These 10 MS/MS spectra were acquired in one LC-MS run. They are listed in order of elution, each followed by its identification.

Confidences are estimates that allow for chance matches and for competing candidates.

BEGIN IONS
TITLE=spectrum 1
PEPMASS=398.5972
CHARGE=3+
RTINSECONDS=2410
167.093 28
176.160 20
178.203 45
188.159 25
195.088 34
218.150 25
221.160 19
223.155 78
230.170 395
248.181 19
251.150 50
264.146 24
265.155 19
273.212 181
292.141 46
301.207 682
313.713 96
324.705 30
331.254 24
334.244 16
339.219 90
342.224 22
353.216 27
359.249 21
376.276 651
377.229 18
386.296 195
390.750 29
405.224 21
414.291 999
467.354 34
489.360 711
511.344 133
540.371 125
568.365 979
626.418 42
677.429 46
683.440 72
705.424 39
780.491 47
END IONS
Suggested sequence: (+229.16)-ALPGHLK(+229.16), 99%
Calculated monoisotopic mass: 1192.7698 Da
Precursor error: -0.0 ppm
Observed mass: 1192.770 Da
Marked peaks: 167.093 = internal GH-CO; 195.088 = internal GH; 223.155 = internal HL-CO; 230.170 = whole tag; 251.150 = internal HL; 273.212 = a1; 292.141 = internal PGH; 301.207 = b1; 313.713 = y3(2+); 342.224 = y4(2+); 353.216 = b5(2+); 359.249 = y1-NH3; 376.276 = y1; 386.296 = a2; 390.750 = y5(2+); 405.224 = internal LPGH; 414.291 = b2; 489.360 = y2; 511.344 = b3; 540.371 = a4; 568.365 = b4; 626.418 = y3; 677.429 = a5; 683.440 = y4; 705.424 = b5; 780.491 = y5

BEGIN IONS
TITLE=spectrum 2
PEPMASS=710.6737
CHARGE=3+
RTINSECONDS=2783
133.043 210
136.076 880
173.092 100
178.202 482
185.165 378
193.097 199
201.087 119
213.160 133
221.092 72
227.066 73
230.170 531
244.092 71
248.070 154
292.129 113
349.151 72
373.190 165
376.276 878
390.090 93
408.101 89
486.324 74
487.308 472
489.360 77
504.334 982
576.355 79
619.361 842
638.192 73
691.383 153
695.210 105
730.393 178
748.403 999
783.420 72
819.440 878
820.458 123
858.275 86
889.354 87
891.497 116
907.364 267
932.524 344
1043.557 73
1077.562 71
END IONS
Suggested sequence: VIC(+57.02)SC(+57.02)TEGYQLAEDQK(+229.16), 99%
Calculated monoisotopic mass: 2128.9972 Da
Precursor error: +1.0 ppm
Organism: Mus musculus
Observed mass: 2128.999 Da
Marked peaks: 133.043 = Imm-C(cam); 136.076 = Imm-Y; 173.092 = internal AE-CO; 185.165 = a2; 193.097 = internal GY-CO; 201.087 = internal AE; 213.160 = b2; 221.092 = internal GY; 230.170 = whole tag; 244.092 = internal DQ; 248.070 = internal C(+57.02)S; 292.129 = internal YQ; 349.151 = internal GYQ; 373.190 = b3; 376.276 = y1; 390.090 = internal C(+57.02)SC(+57.02)-H2O; 408.101 = internal C(+57.02)SC(+57.02); 486.324 = y2-H2O; 487.308 = y2-NH3; 504.334 = y2; 619.361 = y3; 730.393 = y4-H2O; 748.403 = y4; 819.440 = y5; 889.354 = b8-H2O; 907.364 = b8; 932.524 = y6; 1043.557 = y7-NH3

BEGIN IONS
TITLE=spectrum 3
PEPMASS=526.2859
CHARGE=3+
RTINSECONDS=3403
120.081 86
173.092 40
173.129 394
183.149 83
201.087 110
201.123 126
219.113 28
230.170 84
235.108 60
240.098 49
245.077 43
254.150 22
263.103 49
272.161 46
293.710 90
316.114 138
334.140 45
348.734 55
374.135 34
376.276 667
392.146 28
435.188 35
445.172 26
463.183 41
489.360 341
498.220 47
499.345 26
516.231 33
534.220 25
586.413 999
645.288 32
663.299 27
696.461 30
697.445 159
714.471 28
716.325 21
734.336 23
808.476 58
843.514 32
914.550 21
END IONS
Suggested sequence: SLAEDFAEQPIK(+229.16), 99%
Calculated monoisotopic mass: 1575.8347 Da
Precursor error: +0.7 ppm
Organism: Mus musculus
Observed mass: 1575.836 Da
Marked peaks: 120.081 = Imm-F; 173.092 = internal AE-CO; 173.129 = a2; 201.087 = internal AE; 201.123 = b2; 219.113 = internal FA; 230.170 = whole tag; 235.108 = internal DF-CO; 245.077 = internal ED; 254.150 = b3-H2O; 263.103 = internal DF; 272.161 = b3; 293.710 = y3(2+); 316.114 = internal AED; 334.140 = internal DFA; 374.135 = internal EDF-H2O; 376.276 = y1; 392.146 = internal EDF; 463.183 = internal AEDF; 489.360 = y2; 498.220 = b5-H2O; 516.231 = b5; 586.413 = y3; 645.288 = b6-H2O; 663.299 = b6; 696.461 = y4-H2O; 697.445 = y4-NH3; 714.471 = y4; 716.325 = b7-H2O; 734.336 = b7; 843.514 = y5; 914.550 = y6

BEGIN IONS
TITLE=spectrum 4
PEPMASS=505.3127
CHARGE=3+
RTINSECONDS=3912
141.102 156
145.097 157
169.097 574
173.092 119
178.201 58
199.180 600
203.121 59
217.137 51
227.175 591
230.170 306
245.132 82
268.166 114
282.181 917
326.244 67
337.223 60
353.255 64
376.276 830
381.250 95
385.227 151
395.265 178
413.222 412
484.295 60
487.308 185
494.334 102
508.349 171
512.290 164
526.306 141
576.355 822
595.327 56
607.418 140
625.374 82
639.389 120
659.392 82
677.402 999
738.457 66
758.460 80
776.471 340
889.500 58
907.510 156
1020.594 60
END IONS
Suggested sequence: ILVPALMVTAEK(+229.16), 99%
Calculated monoisotopic mass: 1512.9152 Da
Precursor error: +0.7 ppm
Organism: Mus musculus
Observed mass: 1512.916 Da
Marked peaks: 141.102 = internal PA-CO; 145.097 = internal TA-CO; 169.097 = internal PA; 173.092 = internal TA; 199.180 = a2; 217.137 = internal LM-CO; 227.175 = b2; 230.170 = whole tag; 245.132 = internal LM; 268.166 = internal VPA; 282.181 = internal PAL; 326.244 = b3; 376.276 = y1; 381.250 = internal LVPA; 413.222 = internal PALM; 487.308 = y2-H2O; 494.334 = b5; 512.290 = internal PALMV; 576.355 = y3; 607.418 = b6; 659.392 = y4-H2O; 677.402 = y4; 738.457 = b7; 758.460 = y5-H2O; 776.471 = y5; 889.500 = y6-H2O; 907.510 = y6; 1020.594 = y7

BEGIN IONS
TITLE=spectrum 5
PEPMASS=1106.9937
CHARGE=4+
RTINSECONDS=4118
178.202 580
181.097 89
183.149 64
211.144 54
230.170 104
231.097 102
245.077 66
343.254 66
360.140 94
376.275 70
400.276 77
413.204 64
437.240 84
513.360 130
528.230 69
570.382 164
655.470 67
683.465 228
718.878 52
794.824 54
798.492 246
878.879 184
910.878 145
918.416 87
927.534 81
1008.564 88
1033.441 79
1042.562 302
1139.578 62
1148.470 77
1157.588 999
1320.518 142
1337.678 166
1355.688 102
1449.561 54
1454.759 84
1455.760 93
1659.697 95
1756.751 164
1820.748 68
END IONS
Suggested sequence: (+229.16)-LGLGIDEDDPTVDDTSAAVTEEMPPLEGDDDTSRM(+15.99)EEVD isolated at M+1, 85%
Calculated monoisotopic mass: 4422.9417 Da
Organism: Mus musculus
Observed mass: 4423.946 Da (M+1 peak)
Marked peaks: 183.149 = internal PL-CO; 211.144 = internal PL; 230.170 = whole tag; 231.097 = internal TE; 245.077 = internal DE; 343.254 = b1; 360.140 = internal TEE; 400.276 = b2; 413.204 = internal DPTV; 437.240 = internal PPLE; 513.360 = b3; 528.230 = internal PTVDD; 570.382 = b4; 655.470 = a5; 683.465 = b5; 798.492 = b6; 878.879 = y16-CH4SO(2+); 910.878 = y16(2+); 918.416 = y8-CH4SO; 927.534 = b7; 1033.441 = y9-CH4SO; 1042.562 = b8; 1139.578 = b9-H2O; 1148.470 = y10-CH4SO; 1157.588 = b9; 1320.518 = y12-CH4SO; 1337.678 = b11-H2O; 1355.688 = b11; 1449.561 = y13-CH4SO; 1454.759 = b12; 1455.760 = b12 isotope; 1659.697 = y15-CH4SO; 1756.751 = y16-CH4SO; 1820.748 = y16

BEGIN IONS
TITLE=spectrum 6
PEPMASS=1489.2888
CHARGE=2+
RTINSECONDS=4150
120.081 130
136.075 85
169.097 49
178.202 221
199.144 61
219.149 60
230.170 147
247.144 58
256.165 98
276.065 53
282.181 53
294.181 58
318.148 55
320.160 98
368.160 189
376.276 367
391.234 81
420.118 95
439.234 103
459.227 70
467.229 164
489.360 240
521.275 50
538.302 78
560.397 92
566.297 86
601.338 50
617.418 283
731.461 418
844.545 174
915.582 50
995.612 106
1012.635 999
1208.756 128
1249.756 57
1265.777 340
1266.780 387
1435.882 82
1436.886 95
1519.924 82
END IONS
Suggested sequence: VVGYFVSGC(+57.02)DPTIM(+15.99)GIGPVPAINGALK(+229.16), 98%
Calculated monoisotopic mass: 2976.5656 Da
Precursor error: -0.8 ppm
Organism: Mus musculus
Observed mass: 2976.563 Da
Marked peaks: 120.081 = Imm-F; 136.075 = Imm-Y; 169.097 = internal PA; 199.144 = b2; 219.149 = internal FV-CO; 230.170 = whole tag; 247.144 = internal FV; 256.165 = b3; 276.065 = internal C(+57.02)D; 282.181 = internal PAI; 294.181 = internal PVP; 318.148 = internal IM(+15.99)G; 320.160 = internal VGY; 368.160 = internal GYF; 376.276 = y1; 420.118 = internal SGC(+57.02)D; 459.227 = internal PTIM(+15.99); 467.229 = internal VGYF; 489.360 = y2; 538.302 = a5; 560.397 = y3; 566.297 = b5; 617.418 = y4; 731.461 = y5; 844.545 = y6; 915.582 = y7; 995.612 = y8-NH3; 1012.635 = y8; 1208.756 = y10; 1265.777 = y11; 1266.780 = y11 isotope; 1435.882 = y13; 1436.886 = y13 isotope

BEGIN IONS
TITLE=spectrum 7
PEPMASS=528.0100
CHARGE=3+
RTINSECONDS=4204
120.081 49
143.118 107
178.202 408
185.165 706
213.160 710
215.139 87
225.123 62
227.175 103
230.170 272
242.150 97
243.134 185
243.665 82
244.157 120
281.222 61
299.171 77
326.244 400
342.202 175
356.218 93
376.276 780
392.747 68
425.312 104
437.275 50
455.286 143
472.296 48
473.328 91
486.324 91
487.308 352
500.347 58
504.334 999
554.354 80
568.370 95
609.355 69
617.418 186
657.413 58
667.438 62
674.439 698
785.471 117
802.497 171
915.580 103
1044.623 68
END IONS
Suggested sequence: VLLVLELQGLQK(+229.16), 99%
Calculated monoisotopic mass: 1581.0068 Da
Precursor error: +0.9 ppm
Organism: Mus musculus
Observed mass: 1581.008 Da
Marked peaks: 185.165 = a2; 213.160 = b2; 215.139 = internal LE-CO; 225.123 = internal LE-H2O; 227.175 = internal LL; 230.170 = whole tag; 242.150 = internal LQ; 243.134 = internal LE; 244.157 = y2-NH3(2+); 299.171 = internal LQG; 326.244 = b3; 342.202 = internal VLE; 356.218 = internal LEL; 376.276 = y1; 425.312 = b4; 455.286 = internal LVLE; 486.324 = y2-H2O; 487.308 = y2-NH3; 504.334 = y2; 617.418 = y3; 657.413 = y4-NH3; 667.438 = b6; 674.439 = y4; 785.471 = y5-NH3; 802.497 = y5; 915.580 = y6; 1044.623 = y7

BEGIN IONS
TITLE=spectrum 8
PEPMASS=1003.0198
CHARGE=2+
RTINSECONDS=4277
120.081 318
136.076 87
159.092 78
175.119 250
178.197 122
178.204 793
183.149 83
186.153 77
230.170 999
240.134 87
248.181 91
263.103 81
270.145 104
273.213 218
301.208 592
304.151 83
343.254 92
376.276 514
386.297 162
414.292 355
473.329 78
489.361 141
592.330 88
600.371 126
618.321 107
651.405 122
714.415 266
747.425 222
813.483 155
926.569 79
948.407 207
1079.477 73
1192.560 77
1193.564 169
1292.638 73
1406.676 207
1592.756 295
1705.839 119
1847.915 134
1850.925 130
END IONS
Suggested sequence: (+229.16)-AIWNVINW(+31.99)ENVTER, 85%
Calculated monoisotopic mass: 2004.0268 Da
Precursor error: -0.9 ppm
Organism: Mus musculus
Observed mass: 2004.025 Da
Marked peaks: 159.092 = Imm-W; 175.119 = y1; 230.170 = whole tag; 273.213 = a1; 301.208 = b1; 386.297 = a2; 414.292 = b2; 600.371 = b3; 618.321 = y5; 714.415 = b4; 813.483 = b5; 926.569 = b6; 948.407 = y7-NH3; 1079.477 = y8; 1192.560 = y9

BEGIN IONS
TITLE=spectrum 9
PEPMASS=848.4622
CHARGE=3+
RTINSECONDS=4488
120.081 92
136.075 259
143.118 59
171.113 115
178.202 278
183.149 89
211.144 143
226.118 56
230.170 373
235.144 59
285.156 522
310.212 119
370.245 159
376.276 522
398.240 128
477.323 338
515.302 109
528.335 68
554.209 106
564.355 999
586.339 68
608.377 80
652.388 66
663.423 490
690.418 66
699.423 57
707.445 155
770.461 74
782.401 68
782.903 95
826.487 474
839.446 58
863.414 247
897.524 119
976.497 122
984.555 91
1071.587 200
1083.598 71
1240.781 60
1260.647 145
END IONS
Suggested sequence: VANLPLVSSTYDLVSSAYVSTK(+229.16), 99%
Calculated monoisotopic mass: 2542.3733 Da
Precursor error: -3.4 ppm
Organism: Mus musculus
Observed mass: 2542.365 Da
Marked peaks: 136.075 = Imm-Y; 143.118 = a2; 171.113 = b2; 183.149 = internal LP-CO; 211.144 = internal LP; 230.170 = whole tag; 285.156 = b3; 310.212 = internal PLV; 370.245 = a4; 376.276 = y1; 398.240 = b4; 477.323 = y2; 564.355 = y3; 608.377 = b6; 663.423 = y4; 690.418 = b7-NH3; 707.445 = b7; 826.487 = y5; 897.524 = y6; 984.555 = y7; 1071.587 = y8; 1260.647 = b12

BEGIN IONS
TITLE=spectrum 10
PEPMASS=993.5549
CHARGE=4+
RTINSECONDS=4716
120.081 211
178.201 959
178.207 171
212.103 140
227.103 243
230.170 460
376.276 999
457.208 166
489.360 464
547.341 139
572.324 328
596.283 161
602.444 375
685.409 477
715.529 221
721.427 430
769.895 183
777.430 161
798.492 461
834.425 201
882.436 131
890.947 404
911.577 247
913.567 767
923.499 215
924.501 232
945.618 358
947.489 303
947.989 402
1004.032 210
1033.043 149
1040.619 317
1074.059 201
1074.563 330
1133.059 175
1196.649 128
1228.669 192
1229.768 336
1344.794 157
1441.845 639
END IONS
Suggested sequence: (+229.16)-DVQIILESC(+57.02)HNQNLLGTILHPN(+0.98)GNITELLLK(+229.16) isolated at M+2, 90%
Calculated monoisotopic mass: 3968.1811 Da
Organism: Mus musculus
Observed mass: 3970.190 Da (M+2 peak)
Marked peaks: 230.170 = whole tag; 376.276 = y1; 489.360 = y2; 572.324 = b3; 602.444 = y3; 685.409 = b4; 715.529 = y4; 721.427 = y11(2+); 769.895 = b11(2+); 798.492 = b5; 882.436 = b13-NH3(2+); 890.947 = b13(2+); 911.577 = b6; 945.618 = y6; 947.489 = b14(2+); 947.989 = b14(2+) isotope; 1004.032 = b15(2+); 1040.619 = b7; 1074.059 = b17-H2O(2+); 1074.563 = b17-H2O(2+) isotope; 1229.768 = y9; 1344.794 = y10; 1441.845 = y11

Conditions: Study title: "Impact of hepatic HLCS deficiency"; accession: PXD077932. Sample from Mus musculus. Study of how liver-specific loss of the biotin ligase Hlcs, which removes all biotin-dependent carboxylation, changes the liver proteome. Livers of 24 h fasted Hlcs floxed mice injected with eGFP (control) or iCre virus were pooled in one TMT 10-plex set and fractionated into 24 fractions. Enzymatic digestion was performed using trypsin. Note that the data were acquired on Orbitrap Fusion Lumos with HCD fragmentation.